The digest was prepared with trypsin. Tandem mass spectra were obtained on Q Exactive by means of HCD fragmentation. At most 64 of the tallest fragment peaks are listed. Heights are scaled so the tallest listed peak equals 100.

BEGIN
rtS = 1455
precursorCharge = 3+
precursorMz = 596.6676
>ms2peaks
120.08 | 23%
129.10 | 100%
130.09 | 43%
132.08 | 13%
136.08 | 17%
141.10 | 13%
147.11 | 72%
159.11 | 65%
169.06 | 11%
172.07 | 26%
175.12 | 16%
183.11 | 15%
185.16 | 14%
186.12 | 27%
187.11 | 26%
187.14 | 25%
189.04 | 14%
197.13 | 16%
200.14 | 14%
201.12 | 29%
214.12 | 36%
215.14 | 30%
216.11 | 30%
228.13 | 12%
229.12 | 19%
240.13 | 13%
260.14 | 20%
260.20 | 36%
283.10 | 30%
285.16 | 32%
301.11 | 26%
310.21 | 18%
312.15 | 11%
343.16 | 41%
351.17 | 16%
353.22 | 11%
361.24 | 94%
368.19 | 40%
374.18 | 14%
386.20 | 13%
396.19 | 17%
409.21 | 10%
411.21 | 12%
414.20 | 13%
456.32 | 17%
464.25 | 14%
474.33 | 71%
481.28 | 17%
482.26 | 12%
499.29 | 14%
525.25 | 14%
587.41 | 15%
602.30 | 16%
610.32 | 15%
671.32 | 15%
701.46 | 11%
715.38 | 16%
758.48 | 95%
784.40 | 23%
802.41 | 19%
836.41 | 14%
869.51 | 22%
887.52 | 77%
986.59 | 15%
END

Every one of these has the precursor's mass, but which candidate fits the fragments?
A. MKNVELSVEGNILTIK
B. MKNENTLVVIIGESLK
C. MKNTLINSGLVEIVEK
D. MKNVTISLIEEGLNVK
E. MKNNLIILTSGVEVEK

A (MKNVELSVEGNILTIK).

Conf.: 99%
Fragment ions: y1-H2O (129.10); y7 (758.48); y3 (361.24); y8 (887.52); y1 (147.11); y4 (474.33); internal SV-CO (159.11); y1-NH3 (130.09); internal NVE (343.16); y2 (260.20); internal NV (214.12); internal GNI (285.16); internal LT (215.14); internal EGN-H2O (283.10); internal LS (201.12); internal NV-CO (186.12); internal SV (187.11); internal EGN (301.11); internal GN (172.07); internal LT-CO (187.14); b7-H2O (784.40); y8-H2O (869.51); b2 (260.14); b7 (802.41); internal VE (229.12); y4-H2O (456.32); b6 (715.38); internal LT-H2O (197.13); b5 (602.30); internal LS-H2O (183.11); y5 (587.41); y9 (986.59); internal NI-CO (200.14); b3 (374.18); internal EGNI (414.20); internal NI (228.13); y6 (701.46)